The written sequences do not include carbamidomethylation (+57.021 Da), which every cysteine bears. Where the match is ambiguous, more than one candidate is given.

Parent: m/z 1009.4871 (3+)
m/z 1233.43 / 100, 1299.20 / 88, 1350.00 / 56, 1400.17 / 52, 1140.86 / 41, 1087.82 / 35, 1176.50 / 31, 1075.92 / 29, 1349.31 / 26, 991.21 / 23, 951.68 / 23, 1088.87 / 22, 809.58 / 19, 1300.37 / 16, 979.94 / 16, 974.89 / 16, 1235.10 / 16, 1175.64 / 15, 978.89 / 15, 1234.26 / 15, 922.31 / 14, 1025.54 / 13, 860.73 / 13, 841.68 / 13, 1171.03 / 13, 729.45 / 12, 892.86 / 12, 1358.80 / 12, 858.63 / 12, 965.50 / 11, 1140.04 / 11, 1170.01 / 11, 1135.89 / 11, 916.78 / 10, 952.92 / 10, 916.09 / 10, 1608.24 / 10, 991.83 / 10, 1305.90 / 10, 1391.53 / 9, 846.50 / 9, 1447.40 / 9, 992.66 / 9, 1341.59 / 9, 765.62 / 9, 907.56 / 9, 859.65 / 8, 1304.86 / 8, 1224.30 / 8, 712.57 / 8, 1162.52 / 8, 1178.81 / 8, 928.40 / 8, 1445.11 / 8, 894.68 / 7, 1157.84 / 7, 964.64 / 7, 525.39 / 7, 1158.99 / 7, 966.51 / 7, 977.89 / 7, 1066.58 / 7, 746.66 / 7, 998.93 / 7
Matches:
1. LNTTMDAETFAEGAETQKPLIETEETR isolated at M+1: 0.45
2. LNTTMDAETFAEGAETQ(deam)KPLIETEETR: 0.30
3. anything else: 0.25
Either deamidation, or the instrument picked a heavier isotope.
Interpreted peaks (top candidate):
ion	m/z
y22(2+)	1233.43
y9	1087.82
y19(2+)	1075.92
y24(2+)	1349.31
y17(2+)	951.68
y9 isotope	1088.87
y21(2+)	1175.64
b7-18	729.45
y20(2+)	1140.04
y16(2+)	916.09
y22-18(2+)	1224.30
y13(3+)	525.39

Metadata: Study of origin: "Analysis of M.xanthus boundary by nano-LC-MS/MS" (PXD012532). The analysed material came from Myxococcus xanthus DK 1622. Proteomics of Myxococcus xanthus colony boundaries formed between wild-type DK1622 and the incompatible immunity mutant ΔMXAN_0049 on agar plates. Cells from the boundary zone are compared with cells from non-boundary interaction zones (DK1622 against DK1622 and ΔMXAN_0049 against ΔMXAN_0049), with three biological replicates each. Sample conditions: strain: DK1622; material: colony cells from interaction zone; medium: CTT agar (1.5%); pairing: wild type with wild type (non-boundary); genotype: wild type. The proteins had been digested by trypsin. Instrument = LTQ Orbitrap Velos; fragmentation = CID. Expect fragment mass errors of up to 0.5 m/z.